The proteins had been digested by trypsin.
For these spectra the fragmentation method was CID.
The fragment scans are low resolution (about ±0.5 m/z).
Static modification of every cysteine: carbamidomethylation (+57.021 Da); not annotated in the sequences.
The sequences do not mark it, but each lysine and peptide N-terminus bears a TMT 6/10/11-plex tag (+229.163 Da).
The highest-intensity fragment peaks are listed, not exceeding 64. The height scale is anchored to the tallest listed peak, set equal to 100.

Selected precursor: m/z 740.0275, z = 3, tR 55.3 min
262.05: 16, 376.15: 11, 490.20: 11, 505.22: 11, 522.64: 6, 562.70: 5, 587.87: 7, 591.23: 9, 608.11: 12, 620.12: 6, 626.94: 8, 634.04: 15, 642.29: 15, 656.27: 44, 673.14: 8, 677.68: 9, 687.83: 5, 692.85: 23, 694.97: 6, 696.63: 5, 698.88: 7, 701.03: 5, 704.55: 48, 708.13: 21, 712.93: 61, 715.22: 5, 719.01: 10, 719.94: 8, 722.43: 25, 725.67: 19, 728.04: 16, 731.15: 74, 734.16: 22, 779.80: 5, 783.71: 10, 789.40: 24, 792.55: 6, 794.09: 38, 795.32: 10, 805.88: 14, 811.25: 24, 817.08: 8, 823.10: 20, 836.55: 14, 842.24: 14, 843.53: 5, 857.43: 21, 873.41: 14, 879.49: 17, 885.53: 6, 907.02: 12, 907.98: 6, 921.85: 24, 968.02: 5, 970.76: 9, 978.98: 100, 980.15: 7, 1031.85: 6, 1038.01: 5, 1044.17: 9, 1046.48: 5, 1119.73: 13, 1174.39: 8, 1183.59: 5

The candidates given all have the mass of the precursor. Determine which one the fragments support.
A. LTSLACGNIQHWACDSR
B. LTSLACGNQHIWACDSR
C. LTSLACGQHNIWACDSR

Candidate B. Ion matches (b and y): 9 for A, 14 for B and 10 for C.

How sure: 99%
Matched peaks: 262.05 -> y2 | 608.11 -> y5 | 794.09 -> y6 | 522.64 -> y8++ | 1046.48 -> b8 | 587.87 -> b9++ | 656.27 -> b10++ | 712.93 -> b11++ | 805.88 -> b12++ | 921.85 -> b14++ | 978.98 -> b15++ | 591.23 -> y5-NH3 | 857.43 -> b6-H2O | 734.16 -> precursor-H2O+++